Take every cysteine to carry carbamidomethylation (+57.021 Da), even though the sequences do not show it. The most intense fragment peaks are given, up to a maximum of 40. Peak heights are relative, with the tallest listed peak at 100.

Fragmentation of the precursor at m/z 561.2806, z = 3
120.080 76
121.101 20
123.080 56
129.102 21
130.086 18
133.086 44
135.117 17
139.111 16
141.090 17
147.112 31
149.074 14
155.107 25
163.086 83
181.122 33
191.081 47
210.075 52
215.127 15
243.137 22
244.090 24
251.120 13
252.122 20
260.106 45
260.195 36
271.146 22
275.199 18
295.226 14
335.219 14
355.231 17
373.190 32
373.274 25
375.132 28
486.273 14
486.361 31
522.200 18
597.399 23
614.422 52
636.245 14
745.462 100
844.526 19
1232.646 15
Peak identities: 147.112 = y1, 260.195 = y2, 373.274 = y3, 486.361 = y4, 614.422 = y5, 745.462 = y6, 844.526 = y7, 1232.646 = y11, 191.081 = b1, 636.245 = b5, 129.102 = y1-H2O, 130.086 = y1-NH3, 597.399 = y5-NH3, 163.086 = a1, 244.090 = int(QD), 260.106 = int(MQ), 355.231 = int(QLL), 373.190 = int(MQL), 375.132 = int(MQD), 486.273 = int(MQLL), 120.080 = imm. F
Assignment: [+43.0058]-FMQDASDVMQLLLK (near certain, 99%)
Monoisotopic mass: 1680.8215 Da | Bonds covered: 10 of 13 | Taxon: Homo sapiens | Measured neutral mass: 1680.820 Da | Order not fixed by the main ion series: M2-Q3, D4-A5, S6-D7

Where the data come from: Organism(s): Homo sapiens. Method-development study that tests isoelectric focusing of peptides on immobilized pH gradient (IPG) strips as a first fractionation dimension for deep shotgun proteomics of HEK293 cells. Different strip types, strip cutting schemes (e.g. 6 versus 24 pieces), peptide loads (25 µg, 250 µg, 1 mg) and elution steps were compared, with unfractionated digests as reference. The sample: run type: fraction series; strain: HEK293; material: cells; dose: 1 mg peptide; fraction: 01. enzyme=trypsin. The fragmentation method was HCD.